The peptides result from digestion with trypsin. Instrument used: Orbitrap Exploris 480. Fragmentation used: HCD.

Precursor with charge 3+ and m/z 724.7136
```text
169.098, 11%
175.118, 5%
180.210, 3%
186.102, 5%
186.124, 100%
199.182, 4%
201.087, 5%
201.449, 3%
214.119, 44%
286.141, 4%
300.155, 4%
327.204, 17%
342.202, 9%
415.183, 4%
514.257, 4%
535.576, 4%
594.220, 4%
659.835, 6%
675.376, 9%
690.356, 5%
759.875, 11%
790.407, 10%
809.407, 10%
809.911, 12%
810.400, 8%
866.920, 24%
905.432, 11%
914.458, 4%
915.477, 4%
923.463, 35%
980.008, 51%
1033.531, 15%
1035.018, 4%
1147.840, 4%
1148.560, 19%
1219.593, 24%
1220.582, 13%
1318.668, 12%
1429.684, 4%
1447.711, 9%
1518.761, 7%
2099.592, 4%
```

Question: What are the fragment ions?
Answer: y1 175.118 | y6 675.376 | y7 790.407 | y8 905.432 | y9 1033.531 | y10 1148.560 | y11 1219.593 | y12 1318.668 | y12++ 659.835 | y13 1447.711 | y14 1518.761 | y14++ 759.875 | y15++ 809.407 | y16++ 866.920 | y17++ 923.463 | y18++ 980.008 | b2 214.119 | b3 327.204 | y13-H2O 1429.684 | y17-H2O++ 914.458 | a2 186.124 | int AE 201.087 | int DVA 286.141 | int VAE 300.155 | int LLD 342.202 | int DVAE 415.183 | y15++ iso1 809.911

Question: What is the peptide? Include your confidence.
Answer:
- NVLLDVAEVADKDDTTGLQR [confident]

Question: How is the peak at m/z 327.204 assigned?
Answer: m/z 327.204: b3, the first 3 residues (NVL), charge 1+.